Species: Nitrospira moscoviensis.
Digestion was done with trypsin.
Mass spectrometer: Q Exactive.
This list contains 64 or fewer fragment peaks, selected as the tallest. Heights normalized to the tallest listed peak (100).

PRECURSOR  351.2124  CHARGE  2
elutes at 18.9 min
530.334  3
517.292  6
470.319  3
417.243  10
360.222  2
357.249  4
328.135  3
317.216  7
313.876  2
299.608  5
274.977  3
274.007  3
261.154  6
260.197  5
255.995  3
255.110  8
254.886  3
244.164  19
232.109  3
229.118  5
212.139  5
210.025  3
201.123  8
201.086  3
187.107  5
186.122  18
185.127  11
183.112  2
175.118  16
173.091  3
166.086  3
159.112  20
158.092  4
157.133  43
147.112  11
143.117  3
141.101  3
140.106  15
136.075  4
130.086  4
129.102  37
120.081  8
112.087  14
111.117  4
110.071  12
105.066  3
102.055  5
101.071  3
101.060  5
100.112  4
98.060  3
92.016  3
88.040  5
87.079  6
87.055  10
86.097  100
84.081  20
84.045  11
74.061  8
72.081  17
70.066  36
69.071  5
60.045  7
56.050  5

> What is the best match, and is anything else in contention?
LAAEGIK - strong, 95%

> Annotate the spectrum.
147.11 [y1], 260.20 [y2], 317.22 [y3], 517.29 [y5], 185.13 [b2], 129.10 [y1-H2O], 130.09 [y1-NH3], 157.13 [a2], 84.05 [imm(E-H2O)], 84.08 [imm(K-NH3)], 86.10 [imm(L/I)], 102.06 [imm(E)]

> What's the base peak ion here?
The annotation at m/z 86.097 is imm(L/I), which stands for the immonium ion of leucine or isoleucine.

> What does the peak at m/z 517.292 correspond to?
That's y5 at m/z 517.292, in other words the last 5 residues (AEGIK), charge 1+.